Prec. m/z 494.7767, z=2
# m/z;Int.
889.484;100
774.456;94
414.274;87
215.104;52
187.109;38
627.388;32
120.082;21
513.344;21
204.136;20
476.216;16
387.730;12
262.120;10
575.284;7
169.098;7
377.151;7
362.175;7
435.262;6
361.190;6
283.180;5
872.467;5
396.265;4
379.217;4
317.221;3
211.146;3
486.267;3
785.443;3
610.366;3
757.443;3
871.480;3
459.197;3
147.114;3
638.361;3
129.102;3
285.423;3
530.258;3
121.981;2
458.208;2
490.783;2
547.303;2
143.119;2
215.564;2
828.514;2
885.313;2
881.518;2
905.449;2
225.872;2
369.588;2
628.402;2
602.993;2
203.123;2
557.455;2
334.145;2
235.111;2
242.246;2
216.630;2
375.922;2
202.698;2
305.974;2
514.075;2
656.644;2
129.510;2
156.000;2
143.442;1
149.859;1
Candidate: VDFNVPIGK
Assignment confidence: high, 99%
Also possible: none found
Mods: none
Molecular formula: C46H73N11O13
Calculated mass: 987.5389 Da
Mass error: -0.1 ppm
Intensity explained: 86%
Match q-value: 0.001
Residues the ladder does not order: none
Annotated peaks:
120.082 → imm. F
129.102 → y1-H2O
147.114 → y1
187.109 → a2
204.136 → y2
211.146 → internal-PI
215.104 → b2
262.120 → internal-FN
317.221 → y3
361.190 → internal-FNV
362.175 → b3
377.151 → internal-DFN
379.217 → y7-NH3(2+)
387.730 → y7(2+)
396.265 → y4-H2O
414.274 → y4
458.208 → b4-H2O
476.216 → b4
486.267 → precursor-NH3(2+)
513.344 → y5
575.284 → b5
610.366 → y6-NH3
627.388 → y6
774.456 → y7
871.480 → y8-H2O
889.484 → y8

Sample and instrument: Sample organism: Diplonema papillatum. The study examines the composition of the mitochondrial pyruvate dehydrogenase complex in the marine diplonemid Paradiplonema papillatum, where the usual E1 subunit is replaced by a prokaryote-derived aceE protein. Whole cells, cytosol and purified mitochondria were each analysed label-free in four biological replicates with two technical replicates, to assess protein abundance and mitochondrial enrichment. Sample details: strain: ATCC 50162; material: cells; medium: ocean salt medium with 1% horse serum and 0.04% yeast extract; time: late exponential phase. Peptides were produced with trypsin as the protease. Instrument used: LTQ Orbitrap Elite. These are deconvoluted peaks, so an ion of higher charge, the precursor included, can appear at its 1+ m/z.